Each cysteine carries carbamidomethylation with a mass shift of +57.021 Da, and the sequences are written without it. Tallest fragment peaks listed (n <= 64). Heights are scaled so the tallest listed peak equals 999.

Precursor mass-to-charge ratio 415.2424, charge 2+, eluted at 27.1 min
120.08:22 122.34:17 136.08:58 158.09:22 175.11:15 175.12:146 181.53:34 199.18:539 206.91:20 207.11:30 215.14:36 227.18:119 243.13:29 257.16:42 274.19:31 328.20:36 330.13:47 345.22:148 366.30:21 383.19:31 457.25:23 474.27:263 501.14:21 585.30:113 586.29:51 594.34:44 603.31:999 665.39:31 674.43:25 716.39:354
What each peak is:
603.31  y5+
199.18  a2+
716.39  y6+
474.27  y4+
345.22  y3+
175.12  y1+
227.18  b2+
585.30  y5-H2O+
330.13  int(EEA)
257.16  y2-NH3+
215.14  int(LE-CO)
328.20  y3-NH3+
274.19  y2+
243.13  int(LE)
158.09  y1-NH3+
Assignment: LLEEAVR [0.99]
Mods: none | Calculated monoisotopic mass: 828.4705 Da | Matched intensity: 87%

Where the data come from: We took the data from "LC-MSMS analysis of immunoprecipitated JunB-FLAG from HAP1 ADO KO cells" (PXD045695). The sample comes from Homo sapiens. Experimental condition: strain: HAP1; material: cells; genotype: ADO knockout, transfected with JUNB-FLAG plasmid; health: chronic myelogenous leukemia derived cell line; treatment: non-targeting control siRNA; dose: 25 nM siRNA; medium: IMDM; extract: JUNB-FLAG immunoprecipitation (Flag-Trap), Arg-C digest. The peptide ions were fragmented by HCD; the mass spectrometer was Orbitrap Eclipse.